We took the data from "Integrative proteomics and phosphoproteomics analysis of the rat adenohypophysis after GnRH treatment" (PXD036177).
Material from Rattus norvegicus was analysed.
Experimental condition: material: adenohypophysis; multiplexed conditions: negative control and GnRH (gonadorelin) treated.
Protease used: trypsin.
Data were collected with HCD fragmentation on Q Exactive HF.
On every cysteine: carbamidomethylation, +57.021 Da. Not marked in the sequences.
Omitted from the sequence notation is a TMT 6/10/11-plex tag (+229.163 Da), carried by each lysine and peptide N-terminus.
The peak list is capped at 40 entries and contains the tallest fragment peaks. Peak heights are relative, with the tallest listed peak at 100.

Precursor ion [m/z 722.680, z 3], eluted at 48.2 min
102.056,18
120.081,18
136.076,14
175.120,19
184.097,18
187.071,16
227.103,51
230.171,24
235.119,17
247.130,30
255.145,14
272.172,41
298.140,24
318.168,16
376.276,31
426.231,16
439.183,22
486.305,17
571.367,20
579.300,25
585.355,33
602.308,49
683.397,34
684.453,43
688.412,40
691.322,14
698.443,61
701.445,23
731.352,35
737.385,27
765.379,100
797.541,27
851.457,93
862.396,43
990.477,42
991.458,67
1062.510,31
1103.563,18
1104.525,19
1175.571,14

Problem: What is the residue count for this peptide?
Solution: Residues: 16.

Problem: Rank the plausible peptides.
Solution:
* YEGWPEALEMEGCIPR: 99%

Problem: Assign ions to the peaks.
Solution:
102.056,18 Imm-E
120.081,18 unassigned
136.076,14 Imm-Y
175.120,19 y1
184.097,18 unassigned
187.071,16 unassigned
227.103,51 unassigned
230.171,24 tag ion
235.119,17 unassigned
247.130,30 unassigned
255.145,14 y2-17
272.172,41 y2
298.140,24 internal PEA
318.168,16 unassigned
376.276,31 unassigned
426.231,16 unassigned
439.183,22 unassigned
486.305,17 unassigned
571.367,20 unassigned
579.300,25 b3
585.355,33 unassigned
602.308,49 y5
683.397,34 unassigned
684.453,43 unassigned
688.412,40 unassigned
691.322,14 unassigned
698.443,61 unassigned
701.445,23 unassigned
731.352,35 y6
737.385,27 a4
765.379,100 b4
797.541,27 unassigned
851.457,93 unassigned
862.396,43 y7
990.477,42 unassigned
991.458,67 b6
1062.510,31 b7
1103.563,18 unassigned
1104.525,19 y9
1175.571,14 unassigned

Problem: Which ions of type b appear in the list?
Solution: b3, b4, b6 and b7.